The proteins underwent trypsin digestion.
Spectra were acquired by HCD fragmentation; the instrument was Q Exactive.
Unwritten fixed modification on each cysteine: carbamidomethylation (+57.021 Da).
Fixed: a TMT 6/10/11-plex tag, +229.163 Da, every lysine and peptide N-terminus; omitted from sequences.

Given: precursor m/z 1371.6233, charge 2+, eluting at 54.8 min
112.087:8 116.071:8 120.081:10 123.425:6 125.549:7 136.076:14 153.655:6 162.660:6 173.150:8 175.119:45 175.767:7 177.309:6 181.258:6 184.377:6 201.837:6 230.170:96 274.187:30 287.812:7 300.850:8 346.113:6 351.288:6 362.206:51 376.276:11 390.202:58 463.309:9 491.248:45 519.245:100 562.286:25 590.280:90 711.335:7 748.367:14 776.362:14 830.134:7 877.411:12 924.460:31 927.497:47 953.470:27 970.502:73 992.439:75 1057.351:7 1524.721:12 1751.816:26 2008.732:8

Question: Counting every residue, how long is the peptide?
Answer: A total of 21 residues.

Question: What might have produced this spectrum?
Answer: CEAWTDPEPGPAYDLTFCEVR [99%]

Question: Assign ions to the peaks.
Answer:
mz,ion
519.245,b2
230.170,intact tag
590.280,b3
992.439,b6
390.202,b1
362.206,a1
175.119,y1
491.248,a2
924.460,y7
274.187,y2
562.286,a3
748.367,a4
136.076,imm(Y)
776.362,b4
1524.721,y13
877.411,b5
120.081,imm(F)
112.087,imm(R-NH3)

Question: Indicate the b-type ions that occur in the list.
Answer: b1, b2, b3, b4, b5 and b6.

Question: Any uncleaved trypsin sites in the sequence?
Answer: None were missed.